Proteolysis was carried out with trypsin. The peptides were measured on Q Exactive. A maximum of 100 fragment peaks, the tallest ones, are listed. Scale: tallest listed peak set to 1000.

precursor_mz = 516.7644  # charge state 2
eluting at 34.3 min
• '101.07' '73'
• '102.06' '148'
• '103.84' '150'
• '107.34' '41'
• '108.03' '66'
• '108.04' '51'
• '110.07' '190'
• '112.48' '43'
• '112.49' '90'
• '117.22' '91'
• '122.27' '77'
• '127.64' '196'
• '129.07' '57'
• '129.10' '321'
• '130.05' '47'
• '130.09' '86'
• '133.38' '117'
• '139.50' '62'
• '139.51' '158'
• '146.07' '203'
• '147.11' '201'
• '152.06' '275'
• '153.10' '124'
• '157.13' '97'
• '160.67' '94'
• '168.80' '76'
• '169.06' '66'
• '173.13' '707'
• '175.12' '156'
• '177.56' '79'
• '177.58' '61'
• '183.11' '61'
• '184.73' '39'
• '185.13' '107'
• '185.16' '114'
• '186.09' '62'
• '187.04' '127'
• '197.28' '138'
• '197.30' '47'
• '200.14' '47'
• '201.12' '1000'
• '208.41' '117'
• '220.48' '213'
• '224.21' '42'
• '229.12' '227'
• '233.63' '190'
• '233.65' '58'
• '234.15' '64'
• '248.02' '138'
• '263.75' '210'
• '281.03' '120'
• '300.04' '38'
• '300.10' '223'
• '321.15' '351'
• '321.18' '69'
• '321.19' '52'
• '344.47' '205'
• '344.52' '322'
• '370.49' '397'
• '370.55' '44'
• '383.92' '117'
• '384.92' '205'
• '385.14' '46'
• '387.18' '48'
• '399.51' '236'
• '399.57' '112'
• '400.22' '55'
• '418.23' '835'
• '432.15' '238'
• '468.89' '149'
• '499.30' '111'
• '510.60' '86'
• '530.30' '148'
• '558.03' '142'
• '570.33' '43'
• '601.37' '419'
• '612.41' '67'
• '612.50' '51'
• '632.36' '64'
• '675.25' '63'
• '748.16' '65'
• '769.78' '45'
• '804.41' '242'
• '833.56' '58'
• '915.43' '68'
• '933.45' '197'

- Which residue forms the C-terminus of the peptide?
  Residue: lysine (K).

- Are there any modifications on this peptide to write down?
  No reportable modification.

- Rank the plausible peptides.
  VEGDTLPSSK
P(correct): 99%

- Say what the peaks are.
  imm(E) (102.06); y1-H2O (129.10); y1-NH3 (130.09); y1 (147.11); a2 (201.12); b2 (229.12); y2 (234.15); y3 (321.18); GDTL internal (387.18); y4-H2O (400.22); y4 (418.23); y6 (632.36); y8 (804.41); y9-H2O (915.43); y9 (933.45)

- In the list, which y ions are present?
  y1, y2, y3, y4, y6, y8 and y9.